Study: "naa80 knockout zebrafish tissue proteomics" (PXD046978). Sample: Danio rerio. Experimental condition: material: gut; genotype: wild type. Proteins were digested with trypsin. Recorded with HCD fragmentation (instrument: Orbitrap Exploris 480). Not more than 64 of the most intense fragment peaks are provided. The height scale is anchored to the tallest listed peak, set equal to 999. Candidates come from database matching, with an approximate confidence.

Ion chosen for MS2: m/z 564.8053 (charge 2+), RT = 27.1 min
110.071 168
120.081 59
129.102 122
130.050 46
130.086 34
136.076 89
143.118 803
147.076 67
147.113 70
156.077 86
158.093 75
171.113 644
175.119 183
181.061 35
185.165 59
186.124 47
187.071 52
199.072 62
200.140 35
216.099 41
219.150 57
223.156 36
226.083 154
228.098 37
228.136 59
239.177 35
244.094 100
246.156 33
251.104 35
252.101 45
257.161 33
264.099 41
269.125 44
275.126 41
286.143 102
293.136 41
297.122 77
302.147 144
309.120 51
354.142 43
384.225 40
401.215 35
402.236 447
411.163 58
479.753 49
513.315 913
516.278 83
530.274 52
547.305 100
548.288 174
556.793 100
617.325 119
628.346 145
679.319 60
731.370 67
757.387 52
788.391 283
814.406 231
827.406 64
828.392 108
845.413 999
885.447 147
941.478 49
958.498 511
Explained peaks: 147.113 = y1 +K, 402.236 = y4 +PSA, 516.278 = y5 +N, 617.325 = y6 +T, 731.370 = y7 +N, 788.391 = y8 +G, 845.413 = y9 +G, 958.498 = y10 +L, 479.753 = y10^2, 171.113 = b2 +AV, 129.102 = y1-H2O, 130.086 = y1-NH3, 200.140 = y2-H2O, 384.225 = y4-H2O, 827.406 = y9-H2O, 828.392 = y9-NH3, 941.478 = y10-NH3, 143.118 = a2, 216.099 = internal NT, 228.136 = internal LGG
Likeliest peptide: AVLGGNTNPSAK (99%)
Mods: none
Molecular formula: C47H81N15O17
Monoisotopic mass: 1127.5935 Da
Error: +2.3 ppm
Matched intensity: 52%
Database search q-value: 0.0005
From protein: Large ribosomal subunit protein P2 (rplp2a, Q6PBJ9)
Species: Danio rerio
Measured neutral mass: 1127.596 Da
Stretches of unproven order: A1-V2, P9-A11